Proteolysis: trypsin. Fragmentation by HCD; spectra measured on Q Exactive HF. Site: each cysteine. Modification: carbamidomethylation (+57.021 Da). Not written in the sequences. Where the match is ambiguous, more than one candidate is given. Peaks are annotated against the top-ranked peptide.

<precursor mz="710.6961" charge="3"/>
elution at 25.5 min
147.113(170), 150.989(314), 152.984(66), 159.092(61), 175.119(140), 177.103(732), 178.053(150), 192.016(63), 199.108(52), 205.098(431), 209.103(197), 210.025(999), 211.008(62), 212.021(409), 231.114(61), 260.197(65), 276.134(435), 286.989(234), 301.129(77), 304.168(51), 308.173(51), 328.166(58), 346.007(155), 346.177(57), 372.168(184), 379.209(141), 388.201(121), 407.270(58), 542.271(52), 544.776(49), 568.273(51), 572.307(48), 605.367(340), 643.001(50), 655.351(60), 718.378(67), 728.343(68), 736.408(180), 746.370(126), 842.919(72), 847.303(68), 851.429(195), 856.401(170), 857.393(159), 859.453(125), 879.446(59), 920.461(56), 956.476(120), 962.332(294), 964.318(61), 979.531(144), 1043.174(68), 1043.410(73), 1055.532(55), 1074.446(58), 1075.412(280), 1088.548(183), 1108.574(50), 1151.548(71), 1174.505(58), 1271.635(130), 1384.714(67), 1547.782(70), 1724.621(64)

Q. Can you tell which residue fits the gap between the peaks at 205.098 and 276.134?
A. The gap equals 71.036 and corresponds to alanine (A), which has a residue mass of 71.037.

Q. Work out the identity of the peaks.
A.
- y1+, 147.11
- a2+, 177.10
- b2+, 205.10
- y2+, 260.20
- b3+, 276.13
- int. VAH, 308.17
- int. PTF-H2O, 328.17
- int. PTF, 346.18
- int. AHY, 372.17
- int. AVAH, 379.21
- y3+, 407.27
- y5+, 605.37
- y6+, 736.41
- b7+, 746.37
- y13++, 842.92
- y7+, 851.43
- b8+, 859.45
- y8+, 979.53
- y9+, 1108.57
- b10+, 1151.55
- y10+, 1271.64
- y11+, 1384.71
- y12+, 1547.78

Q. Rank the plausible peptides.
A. GFAVAHYLYEKDMPTFIK
Match confidence: confident